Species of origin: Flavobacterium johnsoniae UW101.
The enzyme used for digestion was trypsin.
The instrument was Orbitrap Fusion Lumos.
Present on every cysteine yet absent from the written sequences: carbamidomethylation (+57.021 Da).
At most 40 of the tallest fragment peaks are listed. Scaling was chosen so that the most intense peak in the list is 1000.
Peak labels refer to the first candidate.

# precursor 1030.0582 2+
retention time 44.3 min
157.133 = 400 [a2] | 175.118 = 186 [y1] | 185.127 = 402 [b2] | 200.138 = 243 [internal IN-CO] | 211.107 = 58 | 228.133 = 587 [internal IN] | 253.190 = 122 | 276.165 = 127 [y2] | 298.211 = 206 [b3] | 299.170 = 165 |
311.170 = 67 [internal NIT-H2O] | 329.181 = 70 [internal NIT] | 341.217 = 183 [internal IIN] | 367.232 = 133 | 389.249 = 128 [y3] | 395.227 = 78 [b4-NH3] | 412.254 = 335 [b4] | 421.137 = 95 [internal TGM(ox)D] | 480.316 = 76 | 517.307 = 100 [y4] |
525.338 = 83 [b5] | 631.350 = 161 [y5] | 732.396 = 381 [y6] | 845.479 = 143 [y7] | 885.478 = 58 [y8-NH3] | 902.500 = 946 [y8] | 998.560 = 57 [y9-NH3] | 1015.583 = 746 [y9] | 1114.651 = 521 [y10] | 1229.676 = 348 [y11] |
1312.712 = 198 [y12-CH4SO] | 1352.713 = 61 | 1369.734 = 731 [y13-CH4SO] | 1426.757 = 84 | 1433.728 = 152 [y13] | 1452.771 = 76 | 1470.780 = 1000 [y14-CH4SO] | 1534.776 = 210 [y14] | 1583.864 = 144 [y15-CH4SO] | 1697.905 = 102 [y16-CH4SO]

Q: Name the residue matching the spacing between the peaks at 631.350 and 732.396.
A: The interval measures 101.046 and matches threonine (T), residue mass 101.048.

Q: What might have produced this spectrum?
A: AIINITGM(ox)DVLGLTNQLTR, 99%

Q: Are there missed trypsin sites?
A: It has none.

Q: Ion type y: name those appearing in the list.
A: y1, y2, y3, y4, y5, y6, y7, y8, y9, y10, y11, y13 and y14.

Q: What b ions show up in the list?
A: b2, b3, b4 and b5.